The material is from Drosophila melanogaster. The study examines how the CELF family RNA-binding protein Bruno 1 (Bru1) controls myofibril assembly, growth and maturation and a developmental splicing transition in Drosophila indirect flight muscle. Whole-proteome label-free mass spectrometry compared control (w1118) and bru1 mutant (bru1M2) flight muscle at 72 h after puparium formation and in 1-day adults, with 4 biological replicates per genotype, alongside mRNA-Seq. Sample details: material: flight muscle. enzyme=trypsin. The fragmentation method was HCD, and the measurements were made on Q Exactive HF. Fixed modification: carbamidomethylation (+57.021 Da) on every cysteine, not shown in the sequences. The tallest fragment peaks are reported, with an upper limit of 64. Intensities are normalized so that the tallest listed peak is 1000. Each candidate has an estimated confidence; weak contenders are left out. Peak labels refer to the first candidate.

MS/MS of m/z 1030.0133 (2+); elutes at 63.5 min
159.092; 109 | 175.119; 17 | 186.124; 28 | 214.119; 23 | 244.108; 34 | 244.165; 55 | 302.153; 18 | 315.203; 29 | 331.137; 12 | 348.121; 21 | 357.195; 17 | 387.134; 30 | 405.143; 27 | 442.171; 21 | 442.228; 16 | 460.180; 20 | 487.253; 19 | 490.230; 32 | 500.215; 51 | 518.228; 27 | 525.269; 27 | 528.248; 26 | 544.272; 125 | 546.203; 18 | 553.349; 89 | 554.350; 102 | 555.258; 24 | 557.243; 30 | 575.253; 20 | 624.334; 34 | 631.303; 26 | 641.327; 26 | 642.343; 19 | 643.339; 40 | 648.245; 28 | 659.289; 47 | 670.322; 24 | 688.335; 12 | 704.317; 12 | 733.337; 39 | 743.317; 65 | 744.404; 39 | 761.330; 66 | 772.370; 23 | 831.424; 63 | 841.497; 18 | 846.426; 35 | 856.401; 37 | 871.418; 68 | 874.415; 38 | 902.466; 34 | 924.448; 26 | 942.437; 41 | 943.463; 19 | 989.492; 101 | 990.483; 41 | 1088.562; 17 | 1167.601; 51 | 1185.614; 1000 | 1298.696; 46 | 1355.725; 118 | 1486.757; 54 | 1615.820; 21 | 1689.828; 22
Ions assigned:
  244.165 y2+
  315.203 y3+
  487.253 y5+
  544.272 y6+
  643.339 y7+
  831.424 y9+
  902.466 y10+
  989.492 y11+
  1088.562 y12+
  1185.614 y13+
  1298.696 y14+
  1355.725 y15+
  1486.757 y16+
  1615.820 y17+
  357.195 b3+
  704.317 b6+
  761.330 b7+
  874.415 b8+
  1167.601 y13-H2O+
  555.258 b5-H2O+
  743.317 b7-H2O+
  856.401 b8-H2O+
  733.337 a7+
  846.426 a8+
  214.119 VGG internal
  244.108 GW internal
  302.153 MGI internal
  348.121 SEM internal
  405.143 SEMG internal
  442.228 PVSAS internal
  159.092 immonium W
Candidates:
1) IGWSEMGIPVSASTVGGDAPK	0.99
Molecular formula: C90H143N23O30S | Precursor mass error: +1.4 ppm | Intensity explained: 69% | Bond coverage: 15 of 20 | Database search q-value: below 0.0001 | Residues whose order the peaks leave open: I1-W3, S13-T14, G17-D18, P20-K21